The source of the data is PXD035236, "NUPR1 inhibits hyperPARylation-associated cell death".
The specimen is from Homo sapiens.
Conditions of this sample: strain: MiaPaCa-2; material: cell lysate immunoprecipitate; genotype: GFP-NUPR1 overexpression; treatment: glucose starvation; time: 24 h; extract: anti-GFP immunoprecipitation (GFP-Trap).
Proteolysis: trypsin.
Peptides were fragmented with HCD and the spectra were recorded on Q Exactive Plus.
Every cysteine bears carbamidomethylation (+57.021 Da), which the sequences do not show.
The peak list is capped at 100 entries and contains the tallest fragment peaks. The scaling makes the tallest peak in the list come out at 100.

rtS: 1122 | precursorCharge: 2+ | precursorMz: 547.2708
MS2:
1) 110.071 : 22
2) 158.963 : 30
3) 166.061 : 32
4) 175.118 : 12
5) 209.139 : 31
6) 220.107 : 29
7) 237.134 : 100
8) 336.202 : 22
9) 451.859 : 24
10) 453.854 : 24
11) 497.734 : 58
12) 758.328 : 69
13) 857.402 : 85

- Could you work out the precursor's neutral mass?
  The neutral mass is 1092.527 Da, from (m/z − 1.00728) × 2.

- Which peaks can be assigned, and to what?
  175.118: y1 +R
758.328: y6
857.402: y7 +V
497.734: y8++ +H
237.134: b2 +VH
336.202: b3 +V
209.139: a2
110.071: imm(H)

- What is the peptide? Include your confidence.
  VHVCGQTHR, very strong, 99%

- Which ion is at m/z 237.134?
  The annotation at m/z 237.134 is b2, which stands for the first 2 residues (VH), charge 1+.

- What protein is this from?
  Myoferlin (MYOF, Q9NZM1), residues 222 to 230.

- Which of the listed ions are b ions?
  b2 and b3.

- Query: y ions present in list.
  y1, y6, y7 and y8.